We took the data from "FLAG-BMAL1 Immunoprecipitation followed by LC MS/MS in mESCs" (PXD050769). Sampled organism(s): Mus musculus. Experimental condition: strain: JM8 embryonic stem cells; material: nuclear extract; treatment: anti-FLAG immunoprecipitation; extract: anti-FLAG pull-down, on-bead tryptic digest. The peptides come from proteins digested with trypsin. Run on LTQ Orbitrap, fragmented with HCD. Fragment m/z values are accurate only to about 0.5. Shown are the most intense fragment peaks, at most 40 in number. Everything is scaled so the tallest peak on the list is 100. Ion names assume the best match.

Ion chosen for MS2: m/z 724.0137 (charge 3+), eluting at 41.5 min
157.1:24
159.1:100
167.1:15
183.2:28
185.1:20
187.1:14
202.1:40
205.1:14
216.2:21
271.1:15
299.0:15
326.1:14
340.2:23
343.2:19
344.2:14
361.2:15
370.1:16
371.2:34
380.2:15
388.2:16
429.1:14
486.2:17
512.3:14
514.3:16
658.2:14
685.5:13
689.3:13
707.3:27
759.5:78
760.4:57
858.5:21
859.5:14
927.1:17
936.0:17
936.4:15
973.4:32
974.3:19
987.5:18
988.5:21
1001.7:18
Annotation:
361.2  y3 +LTK
759.5  y7
380.2  y7++
858.5  y8 +V
987.5  y9 +E
973.4  b8
343.2  b6++ or y3-H2O
859.5  y8 isotope
974.3  b8 isotope
Ranked matches:
1. TSC[+57.0215]QHAQC[+57.0215]PLEVPSDVLTK	fairly confident
Elemental formula: C90H148N26O32S2 | Intensity explained: 25% | Bond coverage: 5 of 18 | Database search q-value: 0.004 | Measured neutral mass: 2169.019 Da | Order not fixed by the main ion series: T1-C8, P9-L10, P13-V16, L17-K19